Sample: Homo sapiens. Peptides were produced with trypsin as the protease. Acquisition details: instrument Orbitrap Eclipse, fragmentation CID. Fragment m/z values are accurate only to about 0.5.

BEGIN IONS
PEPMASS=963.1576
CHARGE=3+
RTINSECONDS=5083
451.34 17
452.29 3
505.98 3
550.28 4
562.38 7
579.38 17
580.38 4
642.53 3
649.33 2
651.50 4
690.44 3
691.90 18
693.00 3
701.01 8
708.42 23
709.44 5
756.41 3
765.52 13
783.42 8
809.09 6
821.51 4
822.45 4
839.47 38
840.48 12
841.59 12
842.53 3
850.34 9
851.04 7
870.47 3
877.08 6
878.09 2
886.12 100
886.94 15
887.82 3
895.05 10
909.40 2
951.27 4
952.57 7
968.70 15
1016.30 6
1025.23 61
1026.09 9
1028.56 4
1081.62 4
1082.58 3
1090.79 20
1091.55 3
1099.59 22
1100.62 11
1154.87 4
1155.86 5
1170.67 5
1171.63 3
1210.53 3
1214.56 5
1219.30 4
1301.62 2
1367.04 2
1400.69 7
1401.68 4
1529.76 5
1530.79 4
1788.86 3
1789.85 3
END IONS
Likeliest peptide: [+304.2071]-YTDVSSAADSVESTAFIMEQK[+304.2071]
Posterior probability: 0.99
PTMs: a TMTpro tag on the N-terminus and a TMTpro tag on K21; Molecular formula: C113[13C]14H201N25[15N]4O44S; Calculated monoisotopic mass: 2886.4454 Da; Intensity explained: 79%; Cleavages seen: 14 of 20; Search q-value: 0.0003; Protein's organism: Homo sapiens
Fragment assignments: 886.12 -> b15-18(2+) or y13-18(2+) | 1025.23 -> b17(2+) | 839.47 -> y4 | 708.42 -> y3 | 1099.59 -> y6 or b8 | 1090.79 -> b18(2+) | 691.90 -> b11-18(2+) | 451.34 -> y1 | 579.38 -> y2 | 968.70 -> b16(2+) | 765.52 -> b12(2+) | 840.48 -> y4 13C | 895.05 -> b15(2+) or y13(2+) | 850.34 -> b14-18(2+) | 701.01 -> b11(2+) | 783.42 -> b4 | 1400.69 -> b11 | 952.57 -> y5 | 562.38 -> y2-17 | 809.09 -> b13(2+) | 1170.67 -> y7 | 1529.76 -> b12 | 709.44 -> y3 13C | 1214.56 -> b9 | 1028.56 -> b7 | 651.50 -> b10(2+) | 1401.68 -> b11 13C | 821.51 -> y4-18 | 1530.79 -> b12 13C | 580.38 -> y2 13C | 1219.30 -> b20(2+) | 690.44 -> y3-18 | 1171.63 -> y7 13C | 870.47 -> b5 | 452.29 -> y1 13C | 756.41 -> b12-18(2+) | 1301.62 -> b10